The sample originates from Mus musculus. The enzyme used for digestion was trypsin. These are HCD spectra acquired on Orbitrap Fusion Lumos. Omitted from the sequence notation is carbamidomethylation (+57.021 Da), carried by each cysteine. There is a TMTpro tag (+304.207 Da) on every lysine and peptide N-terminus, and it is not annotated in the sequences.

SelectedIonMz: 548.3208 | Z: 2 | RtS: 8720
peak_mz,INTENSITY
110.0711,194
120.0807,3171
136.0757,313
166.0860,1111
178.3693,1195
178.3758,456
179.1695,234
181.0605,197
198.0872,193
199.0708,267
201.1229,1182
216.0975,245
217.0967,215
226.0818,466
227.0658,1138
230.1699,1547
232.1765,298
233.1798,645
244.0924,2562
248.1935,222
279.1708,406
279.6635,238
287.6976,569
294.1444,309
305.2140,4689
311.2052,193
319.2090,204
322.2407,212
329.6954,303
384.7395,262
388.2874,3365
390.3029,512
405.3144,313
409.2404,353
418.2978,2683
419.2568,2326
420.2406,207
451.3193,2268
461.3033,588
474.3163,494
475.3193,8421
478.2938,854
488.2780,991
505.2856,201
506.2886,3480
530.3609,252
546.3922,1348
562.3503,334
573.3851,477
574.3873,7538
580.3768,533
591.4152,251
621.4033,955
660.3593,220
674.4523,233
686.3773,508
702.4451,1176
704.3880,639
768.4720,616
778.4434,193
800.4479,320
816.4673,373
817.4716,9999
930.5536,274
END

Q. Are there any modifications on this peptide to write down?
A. Negative.

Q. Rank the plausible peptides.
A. LGVQDLF
Estimated confidence: 0.98

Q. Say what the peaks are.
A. imm. F 120.0807; y(1) 166.0860; int. QD-CO 216.0975; int. QD 244.0924; y(2) 279.1708; whole tag 305.2140; a(1) 390.3029; b(1) 418.2978; b(2) 475.3193; a(3) 546.3922; b(3) 574.3873; a(4) 674.4523; b(4) 702.4451; b(5)-NH3 800.4479; b(5) 817.4716; b(6) 930.5536

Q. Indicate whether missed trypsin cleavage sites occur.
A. None present.

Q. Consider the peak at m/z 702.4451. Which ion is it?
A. m/z 702.4451 is assigned as b(4), that is, the first 4 residues (LGVQ), charge 1+.